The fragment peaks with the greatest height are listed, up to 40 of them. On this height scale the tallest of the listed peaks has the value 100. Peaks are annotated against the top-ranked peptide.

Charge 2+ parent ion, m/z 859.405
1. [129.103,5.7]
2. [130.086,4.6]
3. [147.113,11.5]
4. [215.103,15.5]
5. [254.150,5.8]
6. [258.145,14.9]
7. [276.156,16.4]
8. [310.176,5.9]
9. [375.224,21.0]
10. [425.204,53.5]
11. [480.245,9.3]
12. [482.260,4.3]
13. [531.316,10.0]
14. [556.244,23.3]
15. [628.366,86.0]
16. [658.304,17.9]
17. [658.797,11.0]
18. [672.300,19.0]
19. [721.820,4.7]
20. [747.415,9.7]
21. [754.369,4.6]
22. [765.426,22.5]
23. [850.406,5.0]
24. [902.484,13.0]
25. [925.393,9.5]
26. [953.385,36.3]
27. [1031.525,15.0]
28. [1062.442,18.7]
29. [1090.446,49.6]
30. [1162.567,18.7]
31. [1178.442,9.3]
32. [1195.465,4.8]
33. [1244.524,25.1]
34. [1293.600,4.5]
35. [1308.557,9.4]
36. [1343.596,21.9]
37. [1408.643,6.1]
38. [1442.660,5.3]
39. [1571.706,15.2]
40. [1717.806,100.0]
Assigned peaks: {"147.113": "y1", "276.156": "y2", "375.224": "y3", "531.316": "y5", "628.366": "y6", "765.426": "y7", "902.484": "y8", "1031.525": "y9", "1162.567": "y10", "1293.600": "y11", "1408.643": "y12", "310.176": "b3", "425.204": "b4", "556.244": "b5", "953.385": "b8", "1090.446": "b9", "1244.524": "b11", "1343.596": "b12", "672.300": "b12(2+)", "1442.660": "b13", "1571.706": "b14", "129.103": "y1-18", "130.086": "y1-17", "258.145": "y2-18", "747.415": "y7-18", "925.393": "a8", "850.406": "prec-18(2+)", "1717.806": "prec", "215.103": "internal-VD", "254.150": "internal-PGV", "482.260": "internal-PGVVE"}
What it could be:
  [-17.0265]-QVVDMMEHHPGVVEK, probability 99%
Modified residues: cyclisation to pyroglutamate on the N-terminus; Molecular formula: C74H116N20O23S2; Explained intensity: 88%; Bond coverage: 12 of 14; Protein: Serine protease K12H4.7 (LOC113496074, A0A7E5VRR0); Position in protein: 237-251; Neutral mass: 1716.795 Da; Order taken from the database: Q1-V3

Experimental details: Species in the dataset: Spodoptera frugiperda and Trichoplusia ni. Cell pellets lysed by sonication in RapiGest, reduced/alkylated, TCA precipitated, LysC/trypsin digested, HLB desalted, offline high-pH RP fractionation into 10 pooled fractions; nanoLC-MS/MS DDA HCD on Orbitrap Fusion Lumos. Sample conditions: strain: High Five; material: cells; extract: tryptic peptides, high pH reversed-phase prefractionated; method: MaxQuant Andromeda peak list, HCD FTMS. Protein digestion was performed with trypsin. Note that fragments of known charge are reported as if singly charged.